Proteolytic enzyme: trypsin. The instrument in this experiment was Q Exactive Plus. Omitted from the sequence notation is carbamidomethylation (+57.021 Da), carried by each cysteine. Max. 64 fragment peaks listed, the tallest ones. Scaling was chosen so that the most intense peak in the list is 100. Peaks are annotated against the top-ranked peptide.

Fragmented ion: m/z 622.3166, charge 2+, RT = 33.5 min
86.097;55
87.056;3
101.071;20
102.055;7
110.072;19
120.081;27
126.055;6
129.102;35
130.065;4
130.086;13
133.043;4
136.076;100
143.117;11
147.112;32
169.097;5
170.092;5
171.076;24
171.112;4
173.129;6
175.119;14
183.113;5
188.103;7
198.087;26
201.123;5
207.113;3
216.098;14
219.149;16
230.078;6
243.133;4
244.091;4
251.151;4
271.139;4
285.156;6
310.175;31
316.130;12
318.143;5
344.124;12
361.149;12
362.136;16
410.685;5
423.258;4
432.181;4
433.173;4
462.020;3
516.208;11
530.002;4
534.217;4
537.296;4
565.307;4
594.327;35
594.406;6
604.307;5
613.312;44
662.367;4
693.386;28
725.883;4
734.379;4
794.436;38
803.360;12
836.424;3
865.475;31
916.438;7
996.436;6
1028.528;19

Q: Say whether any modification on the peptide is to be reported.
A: None to report.

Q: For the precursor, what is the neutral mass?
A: Using (m/z − 1.00728) × 2, the mass is 1242.619 Da.

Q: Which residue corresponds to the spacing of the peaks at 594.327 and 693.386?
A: Observed difference: 99.059. Matching residue: valine (V). Residue mass: 99.068.

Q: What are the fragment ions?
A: 136.076 (immonium Y); 86.097 (immonium L/I); 613.312 (precursor-H2O++); 794.436 (y7); 129.102 (y1-H2O); 594.327 (y5); 147.112 (y1); 865.475 (y8); 310.175 (y2); 693.386 (y6); 198.087 (b2-H2O); 101.071 (a1); 1028.528 (y9); 362.136 (b3-NH3); 216.098 (b2); 130.086 (y1-NH3); 803.360 (b8-H2O); 361.149 (b3-H2O); 916.438 (b9-H2O); 188.103 (a2); 285.156 (internal GNL); 173.129 (internal TV-CO); 201.123 (internal TV); 183.113 (internal TV-H2O); 271.139 (internal VGN); 433.173 (b4-NH3); 537.296 (y4); 432.181 (b4-H2O); 423.258 (y3); 534.217 (b5-NH3); 87.056 (immonium N)

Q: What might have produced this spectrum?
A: QSYATVGNLYK
How sure: 0.90
Could also be: -

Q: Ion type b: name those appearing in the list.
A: b2.

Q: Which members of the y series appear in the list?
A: y1, y2, y3, y4, y5, y6, y7, y8 and y9.

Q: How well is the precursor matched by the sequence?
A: We calculate m/z 622.3195, so the error is -4.7 ppm.

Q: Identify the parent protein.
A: poly(ADP-ribose) glycohydrolase (TGGT1_280380, S7W2K3), residues 518 to 528.